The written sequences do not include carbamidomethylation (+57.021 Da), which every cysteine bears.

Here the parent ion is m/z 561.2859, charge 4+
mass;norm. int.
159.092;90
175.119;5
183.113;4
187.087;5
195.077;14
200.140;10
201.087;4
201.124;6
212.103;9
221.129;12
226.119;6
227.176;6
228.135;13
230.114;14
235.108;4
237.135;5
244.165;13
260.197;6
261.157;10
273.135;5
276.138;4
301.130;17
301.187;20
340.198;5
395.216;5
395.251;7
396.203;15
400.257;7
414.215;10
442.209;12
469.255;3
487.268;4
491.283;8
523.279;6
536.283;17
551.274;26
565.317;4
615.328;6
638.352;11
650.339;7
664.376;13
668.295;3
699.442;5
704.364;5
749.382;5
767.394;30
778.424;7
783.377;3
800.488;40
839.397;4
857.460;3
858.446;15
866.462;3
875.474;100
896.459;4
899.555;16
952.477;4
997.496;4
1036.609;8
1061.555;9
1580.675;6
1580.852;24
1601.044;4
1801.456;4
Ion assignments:
y7: 875.474
imm(W): 159.092
y4: 536.283
y7-NH3: 858.446
b2: 230.114
y5: 664.376
y2: 261.157
b2-H2O: 212.103
y8: 1061.555
y6: 778.424
internal-PNKFQ: 615.328
internal-PNK: 340.198
internal-PNKF: 487.268
Peptide candidates: {"TQTFKDFAELWPNKFQNK": "90%"}
Modified residues: none
Monoisotopic mass: 2241.1219 Da
Precursor mass error: -3.3 ppm
Share of listed intensity explained: 40%
Backbone bonds with an ion: 7 of 17
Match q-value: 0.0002
Residues the ladder does not order: T1-Q2, T3-L10, F15-Q16, N17-K18
Likely also present: NIQAEEMVEFSSGLK/3 at m/z 561.28, with b2 228.135, y2 260.197, y5 491.283, y6 638.352, y7 767.394, y8 866.462

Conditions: Taxonomy: Schistosoma mansoni. Sample details: material: esophageal fragment; time: adult, 45 days after mouse infection. The proteins underwent trypsin digestion.